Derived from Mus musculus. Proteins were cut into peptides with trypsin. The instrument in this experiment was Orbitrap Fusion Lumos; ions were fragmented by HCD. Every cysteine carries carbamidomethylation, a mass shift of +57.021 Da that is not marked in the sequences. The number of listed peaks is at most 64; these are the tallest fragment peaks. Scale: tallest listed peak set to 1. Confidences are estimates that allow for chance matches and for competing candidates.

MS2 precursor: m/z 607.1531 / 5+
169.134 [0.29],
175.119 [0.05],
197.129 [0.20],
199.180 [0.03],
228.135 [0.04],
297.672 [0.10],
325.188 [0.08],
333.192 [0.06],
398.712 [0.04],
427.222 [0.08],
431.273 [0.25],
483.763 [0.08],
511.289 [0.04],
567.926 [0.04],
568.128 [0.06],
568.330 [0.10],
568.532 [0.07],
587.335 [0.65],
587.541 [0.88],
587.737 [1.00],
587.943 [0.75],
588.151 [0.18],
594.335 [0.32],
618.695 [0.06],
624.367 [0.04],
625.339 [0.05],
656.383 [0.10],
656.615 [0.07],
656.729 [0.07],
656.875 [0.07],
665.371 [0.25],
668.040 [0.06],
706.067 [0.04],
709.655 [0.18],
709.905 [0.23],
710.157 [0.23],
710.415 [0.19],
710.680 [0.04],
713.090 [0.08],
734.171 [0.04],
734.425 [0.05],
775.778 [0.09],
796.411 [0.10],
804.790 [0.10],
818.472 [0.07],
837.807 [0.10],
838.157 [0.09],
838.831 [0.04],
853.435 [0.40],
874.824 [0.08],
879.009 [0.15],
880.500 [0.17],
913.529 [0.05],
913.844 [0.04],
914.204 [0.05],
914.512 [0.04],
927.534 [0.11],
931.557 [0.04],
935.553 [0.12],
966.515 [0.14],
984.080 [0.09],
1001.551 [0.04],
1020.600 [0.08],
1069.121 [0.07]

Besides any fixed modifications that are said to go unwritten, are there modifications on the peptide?
Negative.

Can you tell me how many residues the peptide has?
It has 28 residues.

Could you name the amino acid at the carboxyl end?
Arginine, i.e. R.

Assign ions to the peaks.
175.12 y1 | 431.27 y4 | 594.34 y5 | 297.67 y5++ | 665.37 y6 | 333.19 y6++ | 796.41 y7 | 398.71 y7++ | 853.44 y8 | 427.22 y8++ | 966.52 y9 | 483.76 y9++ | 625.34 y17+++ | 1001.55 y18++ | 668.04 y18+++ | 775.78 y21+++ | 804.79 y22+++ | 837.81 y23+++ | 880.50 y24+++ | 913.53 y25+++ | 567.93 y26^5 | 587.34 y27^5 | 197.13 b2 | 169.13 a2 | 325.19 internal PVQ | 511.29 internal PVQVS | 568.13 y26^5 isotope | 568.33 y26^5 2nd isotope | 568.53 y26^5 3rd isotope | 587.54 y27^5 isotope | 587.74 y27^5 2nd isotope | 587.94 y27^5 3rd isotope

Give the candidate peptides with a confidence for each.
1. VPPVQVSPLIKFGRYSALIIGMAYGAKR, probability 99%